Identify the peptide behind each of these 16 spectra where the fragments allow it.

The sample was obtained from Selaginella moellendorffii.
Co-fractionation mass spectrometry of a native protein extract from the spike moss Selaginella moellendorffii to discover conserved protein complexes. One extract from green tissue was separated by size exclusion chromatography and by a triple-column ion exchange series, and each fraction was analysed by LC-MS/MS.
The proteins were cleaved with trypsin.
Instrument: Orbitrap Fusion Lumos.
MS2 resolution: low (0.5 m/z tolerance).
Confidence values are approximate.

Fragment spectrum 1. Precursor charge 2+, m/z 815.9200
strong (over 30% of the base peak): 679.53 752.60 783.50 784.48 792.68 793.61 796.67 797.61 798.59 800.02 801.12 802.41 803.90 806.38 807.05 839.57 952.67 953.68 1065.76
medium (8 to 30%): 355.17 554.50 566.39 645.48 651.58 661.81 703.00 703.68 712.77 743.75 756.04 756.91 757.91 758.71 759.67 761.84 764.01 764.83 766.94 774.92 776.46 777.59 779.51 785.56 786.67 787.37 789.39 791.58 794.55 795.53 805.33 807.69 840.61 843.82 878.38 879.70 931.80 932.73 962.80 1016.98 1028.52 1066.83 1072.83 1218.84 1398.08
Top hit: LLDSHLISSSASGESK
Reliability: confident, 99%
PTMs: none
Chemical formula: C68H115N19O27
Observed mass: 1629.825 Da
Fragment ions:
566.39  b_5
645.48  y_13++
651.58  a_6
679.53  b_6
703.00  y_14++
752.60  y_8
759.67  y_15++
792.68  b_7
793.61  b_7 13C
807.05  precursor-H2O++
839.57  y_9
840.61  y_9 13C
879.70  b_8
952.67  y_10
953.68  y_10 13C
1065.76  y_11
1066.83  y_11 13C

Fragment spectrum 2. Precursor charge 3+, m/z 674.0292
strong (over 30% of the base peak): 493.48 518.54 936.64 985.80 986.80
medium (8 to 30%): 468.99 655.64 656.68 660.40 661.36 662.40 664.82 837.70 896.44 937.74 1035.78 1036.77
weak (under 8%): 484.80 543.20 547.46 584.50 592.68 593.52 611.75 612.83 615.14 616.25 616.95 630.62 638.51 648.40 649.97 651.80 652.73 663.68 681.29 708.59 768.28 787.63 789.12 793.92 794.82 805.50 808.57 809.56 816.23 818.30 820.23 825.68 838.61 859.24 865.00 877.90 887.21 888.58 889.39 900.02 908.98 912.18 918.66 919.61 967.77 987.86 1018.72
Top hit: MVSNLYEVVPDILLETGK
Reliability: fairly confident, 90%
PTMs: none
Chemical formula: C91H150N20O29S
Observed mass: 2019.066 Da
Fragment ions:
468.99  b_8++
493.48  y_9++
518.54  b_9++
547.46  y_5
660.40  y_6
708.59  b_6
837.70  b_7
838.61  b_7 13C
936.64  b_8
985.80  y_9
986.80  y_9 13C
1035.78  b_9
1036.77  b_9 13C

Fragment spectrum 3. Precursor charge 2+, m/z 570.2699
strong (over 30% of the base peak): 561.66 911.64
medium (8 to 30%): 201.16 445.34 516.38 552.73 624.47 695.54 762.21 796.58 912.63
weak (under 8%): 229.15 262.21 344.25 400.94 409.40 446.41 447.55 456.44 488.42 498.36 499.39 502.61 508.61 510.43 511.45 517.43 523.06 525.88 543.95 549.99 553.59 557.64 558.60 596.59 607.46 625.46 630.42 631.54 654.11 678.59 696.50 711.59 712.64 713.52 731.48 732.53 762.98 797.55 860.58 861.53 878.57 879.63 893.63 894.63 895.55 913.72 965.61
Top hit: DIDTANTFSR
Reliability: confident, 99%
PTMs: none
Chemical formula: C47H74N14O19
Observed mass: 1138.525 Da
Fragment ions:
201.16  a_2
229.15  b_2
262.21  y_2
344.25  b_3
409.40  y_3
445.34  b_4
446.41  b_4 13C
456.44  y_8++
498.36  b_5-H2O
499.39  b_5-H2O 13C
510.43  y_4
511.45  y_4 13C
516.38  b_5
517.43  b_5 13C
561.66  precursor-H2O++
624.47  y_5
625.46  y_5 13C
630.42  b_6
631.54  b_6 13C
695.54  y_6
696.50  y_6 13C
731.48  b_7
732.53  b_7 13C
796.58  y_7
797.55  y_7 13C
861.53  b_8-NH3
878.57  b_8
879.63  b_8 13C
893.63  y_8-H2O
911.64  y_8
912.63  y_8 13C
965.61  b_9

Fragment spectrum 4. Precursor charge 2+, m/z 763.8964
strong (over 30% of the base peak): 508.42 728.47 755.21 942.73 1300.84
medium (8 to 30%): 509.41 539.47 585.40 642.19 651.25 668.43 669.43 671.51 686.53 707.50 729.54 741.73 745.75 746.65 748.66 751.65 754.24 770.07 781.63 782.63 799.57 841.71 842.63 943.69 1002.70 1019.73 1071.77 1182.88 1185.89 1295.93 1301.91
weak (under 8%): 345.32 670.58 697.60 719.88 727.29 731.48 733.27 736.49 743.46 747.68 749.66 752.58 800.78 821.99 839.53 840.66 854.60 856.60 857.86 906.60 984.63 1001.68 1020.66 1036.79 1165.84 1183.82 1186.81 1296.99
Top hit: IIDNETLGYYIGR
Reliability: confident, 99%
PTMs: none
Chemical formula: C69H107N17O22
Observed mass: 1525.778 Da
Fragment ions:
345.32  y_3
508.42  y_4
509.41  y_4 13C
585.40  b_5
642.19  y_11-H2O++
651.25  y_11++
669.43  b_6-NH3
670.58  b_6-NH3 13C
671.51  y_5
686.53  b_6
707.50  y_12++
728.47  y_6
729.54  y_6 13C
755.21  precursor-H2O++
781.63  b_7-H2O
782.63  b_7-NH3
799.57  b_7
839.53  b_8-NH3
841.71  y_7
842.63  y_7 13C
856.60  b_8
942.73  y_8
943.69  y_8 13C
1001.68  b_9-H2O
1002.70  b_9-NH3
1019.73  b_9
1020.66  b_9 13C
1071.77  y_9
1165.84  b_10-NH3
1182.88  b_10
1183.82  b_10 13C
1185.89  y_10
1186.81  y_10 13C
1295.93  b_11
1296.99  b_11 13C
1300.84  y_11
1301.91  y_11 13C

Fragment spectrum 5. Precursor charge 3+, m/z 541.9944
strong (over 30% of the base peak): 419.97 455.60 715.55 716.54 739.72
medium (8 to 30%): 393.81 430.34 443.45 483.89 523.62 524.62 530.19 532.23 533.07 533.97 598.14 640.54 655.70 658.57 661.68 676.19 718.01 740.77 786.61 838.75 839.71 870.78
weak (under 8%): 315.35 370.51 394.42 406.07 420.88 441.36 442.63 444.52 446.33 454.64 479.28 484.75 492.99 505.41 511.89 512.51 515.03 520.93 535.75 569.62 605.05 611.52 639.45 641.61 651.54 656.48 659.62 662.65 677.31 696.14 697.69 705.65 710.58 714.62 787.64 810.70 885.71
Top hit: KLVSLVVVAGDIDPAK
Reliability: fairly confident, 90%
PTMs: none
Chemical formula: C74H130N18O22
Observed mass: 1622.961 Da
Fragment ions:
315.35  y_3
393.81  y_8++
419.97  b_8++
430.34  y_4
443.45  y_9++
455.60  b_9++
483.89  b_10++ or y_10-H2O++
492.99  y_10++
523.62  b_5-H2O
524.62  b_5-H2O 13C
598.14  b_12++
640.54  b_6 or y_6-H2O
655.70  b_13++
658.57  y_6
659.62  y_6 13C
715.55  y_7
716.54  y_7 13C
739.72  b_7 or b_15++
786.61  y_8
787.64  y_8 13C
838.75  b_8
839.71  b_8 13C
885.71  y_9

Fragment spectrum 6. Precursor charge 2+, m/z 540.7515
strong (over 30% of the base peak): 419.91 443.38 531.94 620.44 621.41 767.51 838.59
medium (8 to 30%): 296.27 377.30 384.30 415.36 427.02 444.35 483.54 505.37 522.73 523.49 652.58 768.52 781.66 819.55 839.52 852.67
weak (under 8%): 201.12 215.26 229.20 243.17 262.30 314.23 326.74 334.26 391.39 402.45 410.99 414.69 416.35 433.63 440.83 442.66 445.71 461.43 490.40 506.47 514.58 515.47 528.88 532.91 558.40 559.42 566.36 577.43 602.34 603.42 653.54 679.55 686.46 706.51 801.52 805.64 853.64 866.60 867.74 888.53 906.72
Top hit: EIAFDQDSR
Reliability: confident, 99%
PTMs: none
Chemical formula: C45H69N13O18
Observed mass: 1079.488 Da
Fragment ions:
215.26  a_2
262.30  y_2
296.27  b_3-H2O
314.23  b_3
377.30  y_3
384.30  y_6++
419.91  y_7++
443.38  b_4-H2O
444.35  b_4-H2O 13C
461.43  b_4
505.37  y_4
506.47  y_4 13C
531.94  precursor-H2O++
558.40  b_5-H2O
559.42  b_5-H2O 13C
602.34  y_5-H2O
603.42  y_5-NH3
620.44  y_5
621.41  y_5 13C
686.46  b_6-H2O
767.51  y_6
768.52  y_6 13C
801.52  b_7-H2O
819.55  b_7
838.59  y_7
839.52  y_7 13C
888.53  b_8-H2O

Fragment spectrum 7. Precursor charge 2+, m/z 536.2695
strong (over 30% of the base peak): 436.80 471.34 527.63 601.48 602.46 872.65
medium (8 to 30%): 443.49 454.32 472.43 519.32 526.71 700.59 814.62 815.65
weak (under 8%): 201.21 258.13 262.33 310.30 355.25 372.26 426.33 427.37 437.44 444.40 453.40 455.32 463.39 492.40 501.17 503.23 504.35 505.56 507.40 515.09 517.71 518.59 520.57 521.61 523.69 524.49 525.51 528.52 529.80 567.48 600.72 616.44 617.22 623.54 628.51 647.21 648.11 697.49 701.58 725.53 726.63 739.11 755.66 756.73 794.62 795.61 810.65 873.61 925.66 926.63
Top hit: AGENVPELDK
Reliability: confident, 99%
PTMs: none
Chemical formula: C45H74N12O18
Observed mass: 1070.524 Da
Fragment ions:
258.13  b_3
262.33  y_2
355.25  b_4-NH3
372.26  b_4
443.49  a_5
453.40  b_5-H2O
454.32  b_5-NH3
455.32  b_5-NH3 13C
471.34  b_5
472.43  b_5 13C
504.35  y_4
527.63  precursor-H2O++
601.48  y_5
602.46  y_5 13C
697.49  b_7
700.59  y_6
701.58  y_6 13C
810.65  b_8
814.62  y_7
815.65  y_7 13C

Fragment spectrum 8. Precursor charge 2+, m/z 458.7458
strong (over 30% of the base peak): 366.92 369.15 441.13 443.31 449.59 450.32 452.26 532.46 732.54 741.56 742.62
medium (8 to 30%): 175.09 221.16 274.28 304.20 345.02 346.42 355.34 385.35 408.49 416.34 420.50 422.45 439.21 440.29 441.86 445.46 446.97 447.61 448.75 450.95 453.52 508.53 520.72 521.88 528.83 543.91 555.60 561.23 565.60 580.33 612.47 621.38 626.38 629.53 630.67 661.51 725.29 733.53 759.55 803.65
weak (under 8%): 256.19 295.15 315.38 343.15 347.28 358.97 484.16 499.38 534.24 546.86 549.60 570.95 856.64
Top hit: LAAEGQATR
Reliability: confident, 99%
PTMs: none
Chemical formula: C37H65N13O14
Observed mass: 915.477 Da
Fragment ions:
175.09  y_1
256.19  b_3
366.92  y_7++
385.35  b_4
449.59  precursor-H2O++
532.46  y_5
661.51  y_6
732.54  y_7
733.53  y_7 13C
742.62  b_8
803.65  y_8

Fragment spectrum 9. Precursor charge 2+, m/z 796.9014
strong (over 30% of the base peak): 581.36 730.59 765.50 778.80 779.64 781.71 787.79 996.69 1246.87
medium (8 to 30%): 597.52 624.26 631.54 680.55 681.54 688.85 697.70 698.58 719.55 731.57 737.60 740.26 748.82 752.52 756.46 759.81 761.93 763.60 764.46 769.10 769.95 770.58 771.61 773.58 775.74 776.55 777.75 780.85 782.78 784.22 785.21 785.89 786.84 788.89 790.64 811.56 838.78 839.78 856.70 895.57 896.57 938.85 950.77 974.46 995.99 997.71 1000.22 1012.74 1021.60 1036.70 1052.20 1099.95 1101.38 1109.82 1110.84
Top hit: GVDVLITTGGVSM[Oxidation]GDR
Reliability: confident, 99%
PTMs: oxidation on M13
Chemical formula: C65H113N19O25S
Observed mass: 1591.788 Da
Fragment ions:
581.36  y_5
597.52  b_6
680.55  y_6
698.58  b_7
737.60  y_7
781.71  b_8-H2O
782.78  b_8-H2O 13C
787.79  precursor-H2O++
856.70  b_9
895.57  y_9
896.57  y_9 13C
996.69  y_10
997.71  y_10 13C
1012.74  b_11
1109.82  y_11
1110.84  y_11 13C
1246.87  b_13

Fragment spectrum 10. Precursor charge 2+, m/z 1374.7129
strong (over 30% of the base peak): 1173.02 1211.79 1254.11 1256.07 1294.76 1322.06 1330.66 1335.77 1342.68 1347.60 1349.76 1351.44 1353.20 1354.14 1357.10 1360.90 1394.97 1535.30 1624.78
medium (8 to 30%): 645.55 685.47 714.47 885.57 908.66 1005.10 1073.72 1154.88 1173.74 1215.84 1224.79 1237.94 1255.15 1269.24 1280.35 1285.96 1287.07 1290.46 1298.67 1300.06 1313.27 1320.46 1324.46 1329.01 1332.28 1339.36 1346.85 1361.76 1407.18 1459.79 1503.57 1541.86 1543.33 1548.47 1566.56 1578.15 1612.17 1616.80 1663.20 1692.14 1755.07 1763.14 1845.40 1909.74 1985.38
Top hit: [Gln->pyro-Glu]-QIDDGLIAVIYASAYGNTAALAQAISR
Reliability: tentative, 60%
Observed mass: 2747.411 Da
Fragment ions:
645.55  y_6
908.66  b_9
1154.88  y_12-H2O
1173.02  y_12
1237.94  b_12-H2O
1256.07  b_12
1335.77  y_13
1342.68  b_13

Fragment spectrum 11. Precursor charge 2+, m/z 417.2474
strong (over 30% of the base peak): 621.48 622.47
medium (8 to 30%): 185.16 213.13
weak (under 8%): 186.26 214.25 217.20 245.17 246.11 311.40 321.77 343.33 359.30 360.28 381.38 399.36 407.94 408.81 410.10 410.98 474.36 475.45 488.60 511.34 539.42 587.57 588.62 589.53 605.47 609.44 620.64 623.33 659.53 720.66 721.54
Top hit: LVFDIAR
Reliability: confident, 99%
PTMs: none
Chemical formula: C39H64N10O10
Observed mass: 832.480 Da
Fragment ions:
185.16  a_2
213.13  b_2
311.40  y_5++
474.36  y_4
588.62  b_5
589.53  b_5 13C
621.48  y_5
622.47  y_5 13C

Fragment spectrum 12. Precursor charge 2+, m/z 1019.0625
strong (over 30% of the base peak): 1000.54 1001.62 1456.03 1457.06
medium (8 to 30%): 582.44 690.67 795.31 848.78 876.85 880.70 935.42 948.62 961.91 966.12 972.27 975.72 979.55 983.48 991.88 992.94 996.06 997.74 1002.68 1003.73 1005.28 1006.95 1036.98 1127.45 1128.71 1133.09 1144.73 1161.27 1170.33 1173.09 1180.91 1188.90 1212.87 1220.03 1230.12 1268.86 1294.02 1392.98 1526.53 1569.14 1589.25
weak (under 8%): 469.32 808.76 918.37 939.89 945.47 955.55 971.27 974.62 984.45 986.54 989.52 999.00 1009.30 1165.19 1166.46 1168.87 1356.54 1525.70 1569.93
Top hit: INQIIPEGGFVGNLNNLPK
Reliability: tentative, 45%
Also possible: DIGYPVVLGSGVAAAAAHLQK - doubtful, 20%
Another sequence also explains some of the peaks.
Observed mass: 2036.110 Da
Fragment ions, taking the likeliest candidate:
469.32  b_4
582.44  b_5
808.76  b_7
848.78  b_8-NH3
1168.87  b_11
1173.09  y_11
1212.87  y_12-NH3
1230.12  y_12
1456.03  y_14
1457.06  y_14 13C
1569.14  y_15

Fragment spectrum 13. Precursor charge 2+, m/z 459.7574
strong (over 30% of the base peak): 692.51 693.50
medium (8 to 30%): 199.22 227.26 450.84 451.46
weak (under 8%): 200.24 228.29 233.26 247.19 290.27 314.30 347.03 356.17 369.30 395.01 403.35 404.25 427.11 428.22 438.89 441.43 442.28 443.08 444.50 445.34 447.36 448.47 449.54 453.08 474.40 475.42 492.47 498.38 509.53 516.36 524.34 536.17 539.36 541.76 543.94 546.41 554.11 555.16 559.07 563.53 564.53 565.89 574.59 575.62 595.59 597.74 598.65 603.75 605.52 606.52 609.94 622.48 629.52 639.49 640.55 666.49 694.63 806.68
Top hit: LISMALDR
Reliability: confident, 99%
PTMs: none
Chemical formula: C39H71N11O12S
Observed mass: 917.500 Da
Fragment ions:
199.22  a_2
227.26  b_2
403.35  y_3
404.25  y_3 13C
445.34  b_4
450.84  precursor-H2O++
474.40  y_4
475.42  y_4 13C
516.36  b_5
605.52  y_5
606.52  y_5 13C
692.51  y_6
693.50  y_6 13C

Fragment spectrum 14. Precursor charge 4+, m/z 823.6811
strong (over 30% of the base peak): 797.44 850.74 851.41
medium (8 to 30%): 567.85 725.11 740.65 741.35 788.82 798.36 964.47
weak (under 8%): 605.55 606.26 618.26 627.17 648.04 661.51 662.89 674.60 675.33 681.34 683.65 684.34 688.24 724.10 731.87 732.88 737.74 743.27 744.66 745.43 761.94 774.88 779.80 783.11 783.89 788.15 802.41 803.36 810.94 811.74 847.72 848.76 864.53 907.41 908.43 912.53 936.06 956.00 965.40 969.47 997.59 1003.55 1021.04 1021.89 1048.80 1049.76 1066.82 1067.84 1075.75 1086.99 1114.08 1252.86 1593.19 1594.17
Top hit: EGVTTAISHGLWLNIPDYDAPTQLVKPAER
Reliability: fairly confident, 90%
PTMs: none
Chemical formula: C148H231N39O46
Observed mass: 3290.695 Da
Fragment ions:
605.55  y_11++
681.34  y_6-H2O
740.65  b_14++
741.35  b_8-H2O
788.82  b_15-NH3++
850.74  y_15++
964.47  y_17++

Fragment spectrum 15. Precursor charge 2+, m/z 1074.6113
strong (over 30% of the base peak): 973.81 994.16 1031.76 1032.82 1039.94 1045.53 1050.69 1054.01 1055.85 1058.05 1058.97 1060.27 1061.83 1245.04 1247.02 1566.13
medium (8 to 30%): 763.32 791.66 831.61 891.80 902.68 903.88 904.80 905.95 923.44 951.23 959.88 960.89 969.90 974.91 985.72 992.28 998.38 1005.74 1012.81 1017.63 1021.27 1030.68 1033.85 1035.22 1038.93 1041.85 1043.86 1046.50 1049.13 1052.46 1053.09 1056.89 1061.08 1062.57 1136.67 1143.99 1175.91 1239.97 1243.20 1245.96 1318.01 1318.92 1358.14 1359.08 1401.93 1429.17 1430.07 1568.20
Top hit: LVQIEHALTAVAAGQTSLGIR
Reliability: fairly confident, 90%
PTMs: none
Chemical formula: C94H162N28O29
Observed mass: 2147.208 Da
Fragment ions:
791.66  b_7
831.61  y_8
902.68  y_9
904.80  b_8
973.81  y_10
974.91  y_10 13C
1005.74  b_9
1143.99  y_12
1175.91  b_11
1245.04  y_13
1245.96  y_13 13C
1247.02  b_12
1318.01  b_13
1358.14  y_14
1359.08  y_14 13C
1429.17  y_15
1430.07  y_15 13C
1566.13  y_16

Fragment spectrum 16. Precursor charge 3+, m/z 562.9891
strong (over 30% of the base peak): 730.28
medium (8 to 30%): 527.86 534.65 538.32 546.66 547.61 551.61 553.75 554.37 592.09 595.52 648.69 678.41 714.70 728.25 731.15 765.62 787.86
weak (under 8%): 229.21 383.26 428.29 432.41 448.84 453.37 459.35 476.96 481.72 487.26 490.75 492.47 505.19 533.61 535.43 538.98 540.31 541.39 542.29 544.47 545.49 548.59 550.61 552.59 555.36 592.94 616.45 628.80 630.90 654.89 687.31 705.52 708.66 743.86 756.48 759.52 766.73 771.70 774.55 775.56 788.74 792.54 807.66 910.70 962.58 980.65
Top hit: LDYLDLYLIHAPLK
Reliability: confident, 99%
PTMs: none
Chemical formula: C82H127N17O21
Observed mass: 1685.945 Da
Fragment ions:
229.21  b_2
428.29  y_4
534.65  y_9++
592.09  y_10++
648.69  y_11++
678.41  y_6
714.70  b_12++
730.28  y_12++
787.86  y_13++